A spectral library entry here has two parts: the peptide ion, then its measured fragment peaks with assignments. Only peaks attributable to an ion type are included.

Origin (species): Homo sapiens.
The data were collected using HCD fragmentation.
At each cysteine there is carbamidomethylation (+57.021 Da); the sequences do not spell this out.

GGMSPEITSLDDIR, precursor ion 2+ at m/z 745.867
```text
1. 157.098|0.04 (internal-SP-CO)
2. 167.083|0.03 (internal-SP-H2O)
3. 175.120|0.12 (y(1))
4. 185.093|0.05 (internal-SP)
5. 199.109|0.13 (internal-PE-CO)
6. 201.070|0.03 (internal-MS-H2O)
7. 201.124|0.04 (internal-SL)
8. 219.082|0.12 (internal-MS)
9. 227.104|0.36 (internal-PE)
10. 246.091|0.21 (b(3))
11. 276.105|0.03 (internal-GMS)
12. 288.205|0.52 (y(2))
13. 305.128|0.03 (a(4))
14. 314.137|0.09 (internal-SPE)
15. 315.114|0.09 (b(4)-H2O)
16. 333.125|0.18 (b(4))
17. 340.188|0.12 (internal-PEI)
18. 403.230|0.10 (y(3))
19. 431.182|0.02 (internal-SLDD)
20. 518.261|0.04 (y(4))
21. 528.273|0.03 (internal-PEITS)
22. 579.808|0.34 (y(10)++)
23. 623.329|0.08 (y(11)++)
24. 631.351|0.04 (y(5))
25. 672.315|0.04 (b(7))
26. 708.849|0.03 (y(13)-NH3++)
27. 718.377|0.27 (y(6))
28. 737.360|0.05 (p-NH3++)
29. 819.427|0.68 (y(7))
30. 932.510|0.39 (y(8))
31. 1043.541|0.03 (y(9)-H2O)
32. 1061.562|0.16 (y(9))
33. 1158.611|1.00 (y(10))
34. 1245.642|0.05 (y(11))
```
Reliability: confident

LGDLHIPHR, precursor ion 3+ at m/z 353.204
```text
1. 110.072|0.20 (immonium H)
2. 143.119|0.02 (a(2))
3. 157.110|0.02 (y(1)-H2O)
4. 158.094|0.03 (y(1)-NH3)
5. 171.114|0.03 (b(2))
6. 175.120|0.37 (y(1))
7. 205.120|0.01 (y(3)++)
8. 223.157|0.13 (internal-LH-CO)
9. 235.120|0.10 (internal-PH)
10. 251.152|0.28 (internal-LH)
11. 286.141|0.04 (b(3))
12. 294.170|0.01 (y(2)-H2O)
13. 295.153|0.02 (y(2)-NH3)
14. 312.180|0.06 (y(2))
15. 330.193|0.03 (y(5)++)
16. 364.236|0.09 (internal-LHI)
17. 366.179|0.06 (internal-DLH)
18. 386.735|0.02 (y(6)++)
19. 391.223|0.05 (y(3)-H2O)
20. 392.205|0.04 (y(3)-NH3)
21. 409.233|1.00 (y(3))
22. 423.201|0.21 (internal-GDLH)
23. 472.758|0.02 (y(8)++)
24. 479.265|0.01 (internal-DLHI)
25. 505.294|0.01 (y(4)-NH3)
26. 508.291|0.14 (a(5))
27. 518.275|0.02 (b(5)-H2O)
28. 522.318|0.32 (y(4))
29. 536.286|0.19 (b(5))
30. 659.378|0.09 (y(5))
```
Reliability: confident

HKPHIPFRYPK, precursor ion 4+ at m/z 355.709
```text
1. 110.073|0.76 (immonium H)
2. 120.082|0.06 (immonium F)
3. 129.104|0.43 (y(1)-H2O)
4. 130.088|0.14 (y(1)-NH3)
5. 136.077|0.14 (immonium Y)
6. 147.114|0.12 (y(1))
7. 207.126|0.08 (internal-PH-CO)
8. 217.135|0.16 (internal-PF-CO)
9. 226.157|0.15 (y(2)-H2O)
10. 235.121|0.44 (internal-PH)
11. 241.637|0.08 (b(4)-H2O++)
12. 244.167|0.12 (y(2))
13. 245.130|0.07 (internal-PF)
14. 248.153|0.10 (b(2)-H2O)
15. 250.642|0.80 (b(4)++)
16. 266.163|0.20 (b(2))
17. 304.179|0.07 (internal-FR)
18. 307.185|0.86 (b(5)++)
19. 338.534|0.36 (b(8)+++)
20. 345.207|0.11 (b(3)-H2O)
21. 348.206|0.07 (internal-PHI)
22. 363.217|0.28 (b(3))
23. 392.889|0.09 (b(9)+++)
24. 401.233|0.55 (internal-PFR)
25. 404.233|1.00 (y(6)++)
26. 467.244|0.06 (internal-FRY)
27. 476.303|0.12 (internal-KPHI)
28. 483.250|0.09 (b(4)-NH3)
29. 500.277|0.20 (b(4))
30. 507.297|0.06 (b(8)++)
31. 546.309|0.06 (y(4)-NH3)
32. 563.335|0.16 (y(4))
33. 564.295|0.28 (internal-PFRY)
34. 693.385|0.14 (b(6)-NH3)
35. 790.435|0.06 (y(6)-NH3)
36. 807.459|0.18 (y(6))
```
Reliability: confident

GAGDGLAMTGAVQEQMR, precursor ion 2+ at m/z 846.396
```text
1. 175.119|0.06 (y(1))
2. 301.113|0.20 (b(4))
3. 306.159|0.06 (y(2))
4. 434.218|0.10 (y(3))
5. 443.223|0.08 (a(6))
6. 453.209|0.27 (b(6)-H2O)
7. 471.221|0.33 (b(6))
8. 514.263|0.10 (a(7))
9. 524.245|0.30 (b(7)-H2O)
10. 542.258|0.28 (b(7))
11. 563.260|0.12 (y(4))
12. 655.288|0.12 (b(8)-H2O)
13. 673.299|0.33 (b(8))
14. 691.321|0.41 (y(5))
15. 746.350|0.08 (a(9))
16. 756.332|0.11 (b(9)-H2O)
17. 774.346|0.24 (b(9))
18. 790.391|0.43 (y(6))
19. 837.398|0.45 (p-H2O++)
20. 861.426|0.23 (y(7))
21. 918.448|0.84 (y(8))
22. 1019.502|1.00 (y(9))
23. 1150.540|0.97 (y(10))
24. 1221.577|0.93 (y(11))
```
Reliability: confident